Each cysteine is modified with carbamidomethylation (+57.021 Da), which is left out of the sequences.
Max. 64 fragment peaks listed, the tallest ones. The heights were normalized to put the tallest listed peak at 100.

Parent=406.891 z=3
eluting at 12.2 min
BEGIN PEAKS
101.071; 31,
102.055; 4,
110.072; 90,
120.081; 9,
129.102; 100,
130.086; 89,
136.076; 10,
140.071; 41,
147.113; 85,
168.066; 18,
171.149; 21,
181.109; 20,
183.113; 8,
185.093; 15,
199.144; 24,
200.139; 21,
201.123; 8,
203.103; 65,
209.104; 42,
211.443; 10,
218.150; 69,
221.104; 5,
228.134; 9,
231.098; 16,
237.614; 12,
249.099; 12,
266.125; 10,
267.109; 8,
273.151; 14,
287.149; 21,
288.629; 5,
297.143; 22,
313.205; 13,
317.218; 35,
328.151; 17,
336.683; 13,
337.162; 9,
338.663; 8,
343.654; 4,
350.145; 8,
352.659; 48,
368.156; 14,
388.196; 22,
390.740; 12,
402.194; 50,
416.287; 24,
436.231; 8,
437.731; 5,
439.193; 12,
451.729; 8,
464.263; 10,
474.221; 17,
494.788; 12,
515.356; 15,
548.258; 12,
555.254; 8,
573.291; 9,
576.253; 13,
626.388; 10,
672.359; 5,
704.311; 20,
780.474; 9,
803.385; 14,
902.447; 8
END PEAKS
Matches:
1. TEHAHQVVVAK 99%
Chemical formula: C53H87N17O16 | Monoisotopic mass: 1217.6517 Da | Bond coverage: 9 of 10 | Taxon: Homo sapiens | Precursor neutral mass: 1217.651 Da | Specificity: one end was not made by the enzyme
Matched peaks:
m/z 101.071: Q immonium
m/z 102.055: E immonium
m/z 110.072: H immonium
m/z 129.102: y1-H2O
m/z 130.086: y1-NH3
m/z 147.113: y1
m/z 171.149: VV-CO internal
m/z 181.109: HA-CO internal
m/z 199.144: VV internal
m/z 200.139: y2-H2O
m/z 201.123: y2-NH3
m/z 203.103: a2
m/z 209.104: HA internal
m/z 218.150: y2
m/z 228.134: QV internal
m/z 231.098: b2
m/z 249.099: EH-H2O internal
m/z 266.125: HQ internal
m/z 267.109: EH internal
m/z 288.629: b5^2
m/z 317.218: y3
m/z 337.162: AHQ internal
m/z 343.654: b6-H2O^2
m/z 350.145: b3-H2O
m/z 352.659: b6^2
m/z 368.156: b3
m/z 390.740: y7^2
m/z 402.194: b7^2
m/z 416.287: y4
m/z 436.231: AHQV internal
m/z 439.193: b4
m/z 451.729: b8^2
m/z 464.263: HQVV internal
m/z 474.221: HAHQ internal
m/z 494.788: y9^2
m/z 515.356: y5
m/z 548.258: a5
m/z 576.253: b5
m/z 626.388: y6-NH3
m/z 704.311: b6
m/z 780.474: y7
m/z 803.385: b7
m/z 902.447: b8

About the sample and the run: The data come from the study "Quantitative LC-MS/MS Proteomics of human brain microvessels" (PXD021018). organism=Homo sapiens. Experimental condition: material: brain microvessels; extract: tryptic peptides (FASP). Enzyme: trypsin. The spectra come from Q Exactive HF, and fragmentation was by HCD.